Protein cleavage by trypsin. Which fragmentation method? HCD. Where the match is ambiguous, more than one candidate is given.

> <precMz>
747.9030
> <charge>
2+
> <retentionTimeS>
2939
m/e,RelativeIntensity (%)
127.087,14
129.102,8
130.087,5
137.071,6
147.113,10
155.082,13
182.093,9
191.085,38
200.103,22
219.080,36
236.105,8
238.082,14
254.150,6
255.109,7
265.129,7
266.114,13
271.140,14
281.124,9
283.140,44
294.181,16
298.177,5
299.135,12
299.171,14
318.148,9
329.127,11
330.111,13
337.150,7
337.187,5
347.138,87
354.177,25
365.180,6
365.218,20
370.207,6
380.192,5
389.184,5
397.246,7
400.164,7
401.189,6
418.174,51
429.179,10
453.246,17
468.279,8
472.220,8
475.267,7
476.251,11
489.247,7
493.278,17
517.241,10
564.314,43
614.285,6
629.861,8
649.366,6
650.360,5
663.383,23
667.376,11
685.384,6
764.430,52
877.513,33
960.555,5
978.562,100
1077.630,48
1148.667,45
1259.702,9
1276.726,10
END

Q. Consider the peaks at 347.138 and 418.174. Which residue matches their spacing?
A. Observed 71.036, residue mass 71.037, matched to alanine (A).

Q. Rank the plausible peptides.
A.
1) M(ox)AQAVTLTVAQAFK (near certain, 99%)

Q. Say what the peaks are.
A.
y1-H2O 129.102
y1-NH3 130.087
y1 147.113
b2-CH4SO 155.082
a2 191.085
int(AQ) 200.103
b2 219.080
int(AQA) 271.140
b3-CH4SO 283.140
y2 294.181
int(QAV) 299.171
b3-H2O 329.127
b3-NH3 330.111
b3 347.138
b4-CH4SO 354.177
y3 365.218
int(AQAV) 370.207
b4-H2O 400.164
b4 418.174
b5-CH4SO 453.246
y4-H2O 475.267
y4-NH3 476.251
a5 489.247
y4 493.278
b5 517.241
y5 564.314
y12-H2O++ 629.861
y6 663.383
b7-CH4SO 667.376
y7 764.430
y8 877.513
y9-H2O 960.555
y9 978.562
y10 1077.630
y11 1148.667
y12-NH3 1259.702
y12 1276.726

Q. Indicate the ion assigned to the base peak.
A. Ion y9 is the peak at m/z 978.562: the last 9 residues (TLTVAQAFK), charge 1+.

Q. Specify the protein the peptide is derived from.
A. Low density lipoprotein receptor adapter protein 1 (LDLRAP1, Q5SW96), residues 153 to 166.

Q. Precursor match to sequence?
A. The theoretical value, m/z 747.9029, yields a relative error of +0.2 ppm.